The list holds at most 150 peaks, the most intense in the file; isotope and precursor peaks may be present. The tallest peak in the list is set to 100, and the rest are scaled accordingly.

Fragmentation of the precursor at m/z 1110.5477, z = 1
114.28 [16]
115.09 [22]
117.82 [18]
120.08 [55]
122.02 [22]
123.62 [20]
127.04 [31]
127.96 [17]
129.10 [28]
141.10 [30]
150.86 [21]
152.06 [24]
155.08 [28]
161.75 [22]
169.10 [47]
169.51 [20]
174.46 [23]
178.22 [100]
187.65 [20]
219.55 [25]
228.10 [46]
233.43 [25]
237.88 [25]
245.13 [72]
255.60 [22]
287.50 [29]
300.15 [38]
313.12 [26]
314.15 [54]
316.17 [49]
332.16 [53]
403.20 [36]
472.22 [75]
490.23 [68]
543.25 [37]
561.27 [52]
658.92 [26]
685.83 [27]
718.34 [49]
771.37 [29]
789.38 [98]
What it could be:
#1 APFSSALDVGF - confident
Modifications: none | Precursor error: +1.0 ppm | Taxon: Homo sapiens
Matched peaks: immonium F (120.08) | a2 (141.10) | b2 (169.10) | internal ALD (300.15) | internal PFS-18 (314.15) | b3 (316.17) | internal PFS (332.16) | b4 (403.20) | b5-18 (472.22) | b5 (490.23) | b6-18 (543.25) | b6 (561.27) | b8-18 (771.37) | b8 (789.38)

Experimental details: The material is from Homo sapiens. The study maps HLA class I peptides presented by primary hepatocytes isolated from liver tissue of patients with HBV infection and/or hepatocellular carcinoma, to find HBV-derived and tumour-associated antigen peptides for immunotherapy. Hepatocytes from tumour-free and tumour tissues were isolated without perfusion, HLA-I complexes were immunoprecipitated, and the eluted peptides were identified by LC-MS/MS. Sample details: extract: HLA-I bound peptides (immunoprecipitation). Proteolytic digestion was not part of the sample preparation. Setup: Orbitrap Fusion Lumos, HCD.